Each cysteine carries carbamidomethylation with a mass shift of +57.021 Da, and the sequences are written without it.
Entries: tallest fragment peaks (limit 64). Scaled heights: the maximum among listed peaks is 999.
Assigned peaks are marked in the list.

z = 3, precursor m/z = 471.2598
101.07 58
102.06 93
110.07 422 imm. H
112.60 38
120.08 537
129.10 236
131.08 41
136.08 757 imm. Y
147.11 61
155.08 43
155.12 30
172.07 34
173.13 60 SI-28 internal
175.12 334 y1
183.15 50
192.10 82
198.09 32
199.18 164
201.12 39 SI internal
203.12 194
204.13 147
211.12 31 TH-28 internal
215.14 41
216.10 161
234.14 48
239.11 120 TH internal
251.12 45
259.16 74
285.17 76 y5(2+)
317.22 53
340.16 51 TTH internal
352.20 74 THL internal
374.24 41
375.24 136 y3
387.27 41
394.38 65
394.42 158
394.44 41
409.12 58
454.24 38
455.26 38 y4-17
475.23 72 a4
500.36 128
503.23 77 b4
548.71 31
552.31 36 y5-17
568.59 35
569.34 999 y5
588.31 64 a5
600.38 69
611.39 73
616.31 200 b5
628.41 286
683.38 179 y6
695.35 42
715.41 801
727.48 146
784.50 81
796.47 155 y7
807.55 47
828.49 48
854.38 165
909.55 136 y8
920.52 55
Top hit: YTTHLLNPPSIR
Match probability: 0.99
PTMs: none; Precursor error: -3.1 ppm; Bonds covered: 6 of 11
Probable second peptide in the scan: IIDNVVLR [z=2] - y3 387.27 | y5 600.38 | y6 715.41 | y7 828.49

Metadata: organism=Schistosoma mansoni. Sample conditions: material: esophageal fragment of adult worm; time: adult, 45 days after mouse infection. The protein sample was treated with trypsin for digestion. Run on Q Exactive HF.